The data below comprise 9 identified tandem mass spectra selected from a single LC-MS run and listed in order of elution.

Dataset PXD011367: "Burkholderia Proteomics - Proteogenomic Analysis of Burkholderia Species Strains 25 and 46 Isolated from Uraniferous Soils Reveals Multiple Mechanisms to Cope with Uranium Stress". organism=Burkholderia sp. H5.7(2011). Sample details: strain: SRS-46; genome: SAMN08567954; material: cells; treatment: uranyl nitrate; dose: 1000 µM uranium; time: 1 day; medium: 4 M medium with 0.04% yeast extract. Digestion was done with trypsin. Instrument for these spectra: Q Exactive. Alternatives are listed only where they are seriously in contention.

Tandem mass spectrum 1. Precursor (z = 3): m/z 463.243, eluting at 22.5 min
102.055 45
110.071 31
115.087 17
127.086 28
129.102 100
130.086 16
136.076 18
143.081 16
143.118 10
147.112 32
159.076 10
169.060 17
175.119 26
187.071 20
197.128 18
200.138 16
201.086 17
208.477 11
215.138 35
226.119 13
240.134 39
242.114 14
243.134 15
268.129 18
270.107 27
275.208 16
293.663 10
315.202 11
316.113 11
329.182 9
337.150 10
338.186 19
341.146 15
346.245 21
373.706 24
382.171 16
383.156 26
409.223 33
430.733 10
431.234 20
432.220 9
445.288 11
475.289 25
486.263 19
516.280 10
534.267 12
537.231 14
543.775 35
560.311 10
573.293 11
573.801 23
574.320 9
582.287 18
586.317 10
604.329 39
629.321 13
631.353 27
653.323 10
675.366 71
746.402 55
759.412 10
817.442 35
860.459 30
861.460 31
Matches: {"LEDAVTQAKQER": "very likely, 90%"}
Modifications: none
Share of listed intensity explained: 19%
Bond coverage: 7 of 11
Measured neutral mass: 1386.707 Da
Ions assigned:
imm. E: 102.06
y(1): 175.12
a(2): 215.14
b(2): 243.13
y(7) 2+: 430.73
y(3): 432.22
b(10)-NH3 2+: 534.27
y(4): 560.31
y(10) 2+: 573.29
y(5): 631.35
y(6): 759.41
y(7): 860.46
y(7) iso1: 861.46

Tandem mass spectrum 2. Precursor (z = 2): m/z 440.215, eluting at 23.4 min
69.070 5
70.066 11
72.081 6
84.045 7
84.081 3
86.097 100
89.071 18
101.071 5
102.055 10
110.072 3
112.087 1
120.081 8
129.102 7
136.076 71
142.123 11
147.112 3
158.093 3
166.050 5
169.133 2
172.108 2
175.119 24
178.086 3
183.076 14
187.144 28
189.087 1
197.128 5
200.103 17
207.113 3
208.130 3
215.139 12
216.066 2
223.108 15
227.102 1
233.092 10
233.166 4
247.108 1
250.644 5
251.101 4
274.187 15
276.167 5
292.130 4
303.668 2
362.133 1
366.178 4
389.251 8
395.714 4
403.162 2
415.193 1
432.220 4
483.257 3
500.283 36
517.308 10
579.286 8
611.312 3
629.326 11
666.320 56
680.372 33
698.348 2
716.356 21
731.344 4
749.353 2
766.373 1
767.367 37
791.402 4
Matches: {"YSEPEVR": "near certain, 99%"}
Modifications: none
Share of listed intensity explained: 36%
Bond coverage: 5 of 6
Measured neutral mass: 878.415 Da
Ions assigned:
imm. P: 70.07
imm. V: 72.08
imm. E-H2O: 84.05
imm. E: 102.06
imm. R-NH3: 112.09
imm. Y: 136.08
y(1)-NH3: 158.09
y(1): 175.12
a(2): 223.11
b(2)-H2O: 233.09
y(4) 2+: 250.64
b(2): 251.10
y(2): 274.19
b(3)-H2O: 362.13
y(4)-NH3: 483.26
y(4): 500.28
y(5)-H2O: 611.31
y(5): 629.33
y(6)-H2O: 698.35
y(6): 716.36
Likely interfering peptide: ITSFQER [z=2] - b(2) 215.14, y(3) 432.22, y(4) 579.29, y(5) 666.32, y(6) 767.37

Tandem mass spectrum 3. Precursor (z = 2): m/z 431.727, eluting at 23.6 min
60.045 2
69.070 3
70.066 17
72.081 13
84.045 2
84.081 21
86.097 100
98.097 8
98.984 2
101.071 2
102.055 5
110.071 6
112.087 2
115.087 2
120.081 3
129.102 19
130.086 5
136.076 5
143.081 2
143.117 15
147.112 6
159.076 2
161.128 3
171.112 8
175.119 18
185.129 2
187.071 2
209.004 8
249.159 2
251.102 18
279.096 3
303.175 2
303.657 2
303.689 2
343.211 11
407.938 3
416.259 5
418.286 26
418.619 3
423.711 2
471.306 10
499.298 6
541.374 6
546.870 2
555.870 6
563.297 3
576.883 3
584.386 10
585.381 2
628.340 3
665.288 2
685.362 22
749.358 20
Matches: {"IGEM[Oxidation]LQR": "near certain, 99%"}
Modifications: oxidation on M4
Share of listed intensity explained: 47%
Bond coverage: 6 of 6
Measured neutral mass: 861.439 Da
Ions assigned:
imm. E-H2O: 84.05
imm. L/I: 86.10
imm. Q: 101.07
imm. E: 102.06
imm. R-NH3: 112.09
a(2): 143.12
b(2): 171.11
y(1): 175.12
y(2): 303.18
y(3): 416.26
y(4)-CH4SO: 499.30
y(4): 563.30
y(5)-CH4SO: 628.34
y(6)-CH4SO: 685.36
y(6): 749.36

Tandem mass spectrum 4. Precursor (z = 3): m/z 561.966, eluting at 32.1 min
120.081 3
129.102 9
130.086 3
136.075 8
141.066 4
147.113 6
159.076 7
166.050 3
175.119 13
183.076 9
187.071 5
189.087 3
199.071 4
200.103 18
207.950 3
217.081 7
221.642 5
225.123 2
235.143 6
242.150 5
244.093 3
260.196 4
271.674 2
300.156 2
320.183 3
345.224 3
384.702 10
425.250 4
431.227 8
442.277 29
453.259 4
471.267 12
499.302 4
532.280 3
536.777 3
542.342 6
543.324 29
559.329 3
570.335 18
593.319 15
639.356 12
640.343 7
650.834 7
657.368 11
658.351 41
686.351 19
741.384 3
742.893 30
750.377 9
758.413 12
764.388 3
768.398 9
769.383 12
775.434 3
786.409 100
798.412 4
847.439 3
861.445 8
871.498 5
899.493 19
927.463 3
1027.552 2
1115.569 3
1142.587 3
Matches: {"AQIADLQAQADEVRR": "near certain, 99%"}
Modifications: none
Share of listed intensity explained: 20%
Bond coverage: 7 of 14
Measured neutral mass: 1682.876 Da
Ions assigned:
y(1): 175.12
b(2)-NH3: 183.08
b(2): 200.10
y(9) 2+: 536.78
y(4): 559.33
y(10) 2+: 593.32
y(11) 2+: 650.83
y(12) 2+: 686.35
y(13) 2+: 742.89
y(14)-NH3 2+: 798.41
y(8)-NH3: 927.46
Likely interfering peptide: RLNSVSELQDTPAVR [z=3] - y(3) 345.22, y(4) 442.28, b(4) 471.27, y(5) 543.32, b(5) 570.34, b(6) 657.37, y(6) 658.35, b(7) 786.41, b(8) 899.49, b(9) 1027.55, y(10) 1115.57

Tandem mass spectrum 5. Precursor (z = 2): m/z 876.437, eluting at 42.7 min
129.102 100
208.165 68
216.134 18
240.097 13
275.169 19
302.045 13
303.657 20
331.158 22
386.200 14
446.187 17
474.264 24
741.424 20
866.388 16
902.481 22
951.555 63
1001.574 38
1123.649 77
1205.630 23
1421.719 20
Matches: {"SKDDTGFVDSLLAQQK": "very likely, 90%"}
Modifications: none
Share of listed intensity explained: 52%
Bond coverage: 8 of 15
Measured neutral mass: 1750.859 Da
Ions assigned:
y(1)-H2O: 129.10
b(2): 216.13
y(2): 275.17
b(3): 331.16
y(3)-NH3: 386.20
b(4): 446.19
y(4): 474.26
y(8): 902.48
y(9): 1001.57
y(11): 1205.63
y(13): 1421.72

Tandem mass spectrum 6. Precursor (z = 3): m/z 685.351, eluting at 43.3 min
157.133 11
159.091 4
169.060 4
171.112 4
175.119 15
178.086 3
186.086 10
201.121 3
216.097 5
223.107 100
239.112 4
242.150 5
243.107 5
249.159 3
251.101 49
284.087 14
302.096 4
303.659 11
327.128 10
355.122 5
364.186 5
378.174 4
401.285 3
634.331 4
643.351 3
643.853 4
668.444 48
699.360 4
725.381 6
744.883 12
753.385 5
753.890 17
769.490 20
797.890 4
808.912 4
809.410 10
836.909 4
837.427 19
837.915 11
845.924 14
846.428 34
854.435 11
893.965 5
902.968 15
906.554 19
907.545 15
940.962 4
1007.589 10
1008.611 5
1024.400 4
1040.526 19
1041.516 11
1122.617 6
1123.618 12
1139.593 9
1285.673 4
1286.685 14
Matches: {"SYIGQGYYDTHTPAVILR": "near certain, 99%"}
Modifications: none
Share of listed intensity explained: 56%
Bond coverage: 11 of 17
Measured neutral mass: 2053.031 Da
Ions assigned:
int. IG: 171.11
y(1): 175.12
int. GQ: 186.09
a(2): 223.11
int. TH: 239.11
int. GQG: 243.11
b(2): 251.10
b(3): 364.19
y(3): 401.29
y(11)-H2O 2+: 634.33
y(11) 2+: 643.35
y(11) 2+ iso1: 643.85
y(6): 668.44
y(13)-NH3 2+: 744.88
y(13) 2+: 753.39
y(7): 769.49
y(14)-NH3 2+: 808.91
y(15)-H2O 2+: 836.91
y(15)-NH3 2+: 837.43
y(15) 2+: 845.92
y(16)-NH3 2+: 893.97
y(8): 906.55
y(9): 1007.59
y(10): 1122.62
y(11): 1285.67

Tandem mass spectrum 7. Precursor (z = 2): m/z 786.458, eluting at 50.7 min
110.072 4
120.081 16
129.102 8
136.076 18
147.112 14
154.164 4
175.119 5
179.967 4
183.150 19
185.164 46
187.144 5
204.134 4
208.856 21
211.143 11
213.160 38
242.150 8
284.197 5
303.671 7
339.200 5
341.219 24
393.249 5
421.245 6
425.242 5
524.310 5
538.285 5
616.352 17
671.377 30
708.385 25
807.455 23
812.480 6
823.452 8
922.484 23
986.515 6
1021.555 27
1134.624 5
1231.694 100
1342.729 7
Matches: {"VLQPIVDVGLEYVK": "near certain, 99%"}
Modifications: none
Share of listed intensity explained: 81%
Bond coverage: 9 of 13
Measured neutral mass: 1570.901 Da
Ions assigned:
y(1)-H2O: 129.10
imm. Y: 136.08
y(1): 147.11
int. PI-CO: 183.15
a(2): 185.16
int. PI: 211.14
b(2): 213.16
int. LQ: 242.15
int. LQP: 339.20
b(3): 341.22
b(4)-NH3: 421.25
y(4): 538.29
y(11) 2+: 616.35
y(12)-H2O 2+: 671.38
y(6): 708.39
y(7): 807.46
y(8): 922.48
y(9): 1021.56
y(10): 1134.62
y(11): 1231.69
y(12)-NH3: 1342.73

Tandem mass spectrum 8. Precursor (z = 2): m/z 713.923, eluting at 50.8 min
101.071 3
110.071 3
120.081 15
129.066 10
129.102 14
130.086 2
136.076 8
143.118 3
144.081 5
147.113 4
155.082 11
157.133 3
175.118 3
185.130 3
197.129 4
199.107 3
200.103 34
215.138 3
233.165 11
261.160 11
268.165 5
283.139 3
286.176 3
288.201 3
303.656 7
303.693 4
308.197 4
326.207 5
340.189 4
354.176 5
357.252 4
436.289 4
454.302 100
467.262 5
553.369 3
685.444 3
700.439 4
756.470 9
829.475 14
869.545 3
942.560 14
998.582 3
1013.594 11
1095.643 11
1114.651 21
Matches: {"GAALTALEFVPPLK": "near certain, 99%"}
Modifications: none
Share of listed intensity explained: 71%
Bond coverage: 11 of 13
Measured neutral mass: 1425.831 Da
Ions assigned:
a(2): 101.07
imm. F: 120.08
b(2): 129.07
y(1)-H2O: 129.10
y(1)-NH3: 130.09
y(1): 147.11
int. AL-CO: 157.13
int. AL: 185.13
int. VP: 197.13
b(3): 200.10
int. LT: 215.14
int. ALT-H2O: 268.17
int. ALT: 286.18
int. PPL: 308.20
y(3): 357.25
y(4)-H2O: 436.29
y(4): 454.30
b(6)-H2O: 467.26
y(5): 553.37
y(6): 700.44
y(7): 829.48
y(8): 942.56
y(9): 1013.59
y(10): 1114.65

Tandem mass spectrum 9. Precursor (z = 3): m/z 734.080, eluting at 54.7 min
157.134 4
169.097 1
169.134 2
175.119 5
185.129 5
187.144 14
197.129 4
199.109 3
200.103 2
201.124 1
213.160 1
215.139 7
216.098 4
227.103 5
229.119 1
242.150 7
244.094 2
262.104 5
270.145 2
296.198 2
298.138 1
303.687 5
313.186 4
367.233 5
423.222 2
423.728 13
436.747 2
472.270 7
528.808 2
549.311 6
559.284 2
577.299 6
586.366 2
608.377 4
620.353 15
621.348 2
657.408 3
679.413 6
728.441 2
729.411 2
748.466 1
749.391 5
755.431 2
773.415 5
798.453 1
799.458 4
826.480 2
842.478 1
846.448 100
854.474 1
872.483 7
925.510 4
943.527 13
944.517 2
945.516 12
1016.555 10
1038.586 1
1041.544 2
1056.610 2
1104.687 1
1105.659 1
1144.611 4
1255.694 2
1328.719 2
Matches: {"TLSQFPVVALQAVPEAGIFGR": "near certain, 99%"}
Modifications: none
Share of listed intensity explained: 81%
Bond coverage: 13 of 20
Measured neutral mass: 2199.218 Da
Ions assigned:
int. AL-CO: 157.13
y(1): 175.12
int. AL: 185.13
a(2): 187.14
b(2)-H2O: 197.13
int. PE-CO: 199.11
int. QA: 200.10
int. LS: 201.12
b(2): 215.14
int. SQ: 216.10
int. PE: 227.10
int. LQ: 242.15
int. PVV: 296.20
int. PEA: 298.14
int. ALQ: 313.19
int. PVVA: 367.23
y(8) 2+: 423.73
y(5): 549.31
b(5)-H2O: 559.28
b(5): 577.30
int. PVVALQ: 608.38
y(6): 620.35
y(7): 749.39
y(15)-NH3 2+: 755.43
b(7): 773.42
y(8): 846.45
b(8)-H2O: 854.47
b(8): 872.48
b(9)-H2O: 925.51
b(9): 943.53
y(9): 945.52
y(10): 1016.56
b(10): 1056.61
y(11): 1144.61
b(12): 1255.69
y(13): 1328.72